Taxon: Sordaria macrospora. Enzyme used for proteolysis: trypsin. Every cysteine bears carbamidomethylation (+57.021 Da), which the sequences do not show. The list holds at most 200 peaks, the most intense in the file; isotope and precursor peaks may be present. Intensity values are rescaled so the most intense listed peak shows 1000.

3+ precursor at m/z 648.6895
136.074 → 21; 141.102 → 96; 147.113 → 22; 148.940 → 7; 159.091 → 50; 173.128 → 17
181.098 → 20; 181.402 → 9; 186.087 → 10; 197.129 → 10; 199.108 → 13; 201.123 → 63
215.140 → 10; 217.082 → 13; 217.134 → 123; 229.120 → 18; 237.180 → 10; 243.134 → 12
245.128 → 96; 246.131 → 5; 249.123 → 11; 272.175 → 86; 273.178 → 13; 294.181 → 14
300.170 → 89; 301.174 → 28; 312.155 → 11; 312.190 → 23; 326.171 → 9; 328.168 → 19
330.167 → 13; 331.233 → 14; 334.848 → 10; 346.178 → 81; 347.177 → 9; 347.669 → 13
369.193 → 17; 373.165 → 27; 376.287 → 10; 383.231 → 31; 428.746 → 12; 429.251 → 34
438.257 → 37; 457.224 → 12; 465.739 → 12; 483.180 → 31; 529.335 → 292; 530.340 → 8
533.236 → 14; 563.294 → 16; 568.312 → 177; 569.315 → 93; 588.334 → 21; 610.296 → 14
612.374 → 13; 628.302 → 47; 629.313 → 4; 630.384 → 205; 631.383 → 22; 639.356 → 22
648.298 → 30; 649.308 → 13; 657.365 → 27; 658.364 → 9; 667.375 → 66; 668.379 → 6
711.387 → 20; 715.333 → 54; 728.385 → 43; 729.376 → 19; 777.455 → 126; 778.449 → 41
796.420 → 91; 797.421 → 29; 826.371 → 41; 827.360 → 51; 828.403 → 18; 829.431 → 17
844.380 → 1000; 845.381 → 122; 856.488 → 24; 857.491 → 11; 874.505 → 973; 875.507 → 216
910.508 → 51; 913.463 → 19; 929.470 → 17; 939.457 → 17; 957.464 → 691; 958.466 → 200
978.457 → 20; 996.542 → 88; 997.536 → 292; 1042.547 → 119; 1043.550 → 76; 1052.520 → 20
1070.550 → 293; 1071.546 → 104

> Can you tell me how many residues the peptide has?
It contains 17 residues.

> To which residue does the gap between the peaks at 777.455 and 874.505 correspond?
Between the peaks lies a gap of 97.050, matching proline (P), for which the residue mass is 97.053.

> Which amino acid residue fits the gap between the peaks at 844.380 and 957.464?
The residue mass of leucine or isoleucine (L/I) is 113.084, which matches the gap of 113.084.

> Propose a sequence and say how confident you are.
ELRNDTDLLPFTPTLAK, 0.99

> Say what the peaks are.
mz,ion
147.113,y1
181.098,TP-H2O internal
199.108,TP internal
201.123,y2-NH3
215.140,a2
217.082,DT internal
217.134,PF-CO internal
229.120,DL internal
243.134,b2
245.128,PF internal
246.131,PF internal isotope
249.123,FT internal
294.181,PTL-H2O internal
312.155,TDL-H2O internal
312.190,PTL internal
328.168,PFT-H2O internal
330.167,TDL internal
331.233,y3
346.178,PFT internal
383.231,PTLA internal
428.746,y8-H2O²⁺
529.335,y5
530.340,y5 isotope
610.296,b5-H2O
612.374,y6-H2O
628.302,b5
630.384,y6
631.383,y6 isotope
657.365,PFTPTL internal
658.364,PFTPTL internal isotope
777.455,y7
826.371,b7-H2O
827.360,b7-NH3
844.380,b7
845.381,b7 isotope
856.488,y8-H2O
857.491,y8-H2O isotope
874.505,y8
875.507,y8 isotope
929.470,a8
939.457,b8-H2O
957.464,b8
958.466,b8 isotope
1042.547,a9
1043.550,a9 isotope
1070.550,b9
1071.546,b9 isotope

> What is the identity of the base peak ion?
m/z 844.380 = b7; the first 7 residues (ELRNDTD), charge 1+.

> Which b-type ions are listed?
b2, b5, b7, b8 and b9.